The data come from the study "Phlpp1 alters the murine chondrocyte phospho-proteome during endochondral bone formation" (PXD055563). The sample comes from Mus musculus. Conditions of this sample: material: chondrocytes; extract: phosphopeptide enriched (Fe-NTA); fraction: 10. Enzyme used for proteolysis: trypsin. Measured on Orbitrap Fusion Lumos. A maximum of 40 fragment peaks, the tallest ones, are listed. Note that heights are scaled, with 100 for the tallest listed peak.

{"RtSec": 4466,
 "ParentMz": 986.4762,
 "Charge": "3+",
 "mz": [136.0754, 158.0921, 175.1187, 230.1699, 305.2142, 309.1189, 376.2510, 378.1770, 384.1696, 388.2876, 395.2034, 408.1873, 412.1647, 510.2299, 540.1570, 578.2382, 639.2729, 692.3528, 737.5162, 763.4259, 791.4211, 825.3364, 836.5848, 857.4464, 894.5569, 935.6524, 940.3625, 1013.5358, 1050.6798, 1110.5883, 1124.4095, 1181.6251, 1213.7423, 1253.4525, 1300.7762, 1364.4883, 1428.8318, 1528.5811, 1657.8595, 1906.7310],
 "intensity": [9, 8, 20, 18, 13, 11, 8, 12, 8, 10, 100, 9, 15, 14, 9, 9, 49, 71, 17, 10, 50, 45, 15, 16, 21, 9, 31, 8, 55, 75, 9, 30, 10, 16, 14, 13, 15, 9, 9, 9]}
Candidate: [+304.2071]-ASNDVPPGC[+57.0215]PS[+79.9663]PNVAPGVGAVEQTPR (90%)
Modifications: a TMTpro tag on the N-terminus, carbamidomethylation on C9 and phosphorylation on S11
Theoretical neutral mass: 2956.4075 Da
Error: -0.2 ppm
Explained intensity: 38%
Backbone bonds with an ion: 8 of 25
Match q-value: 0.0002
Observed mass: 2956.407 Da
Order not fixed by the main ion series: S2-D4, P6-V14, G17-V18, G19-P25
Peak identities:
y11 1110.5883
b4 692.3528
b5 791.4211
y12 1181.6251
y1 175.1187
y8 857.4464
internal PPGC[+57.0215] 412.1647
tag ion 305.2142
a5 763.4259
y17-H3PO4 1657.8595
y10 1013.5358
y1-NH3 158.0921
b1 376.2510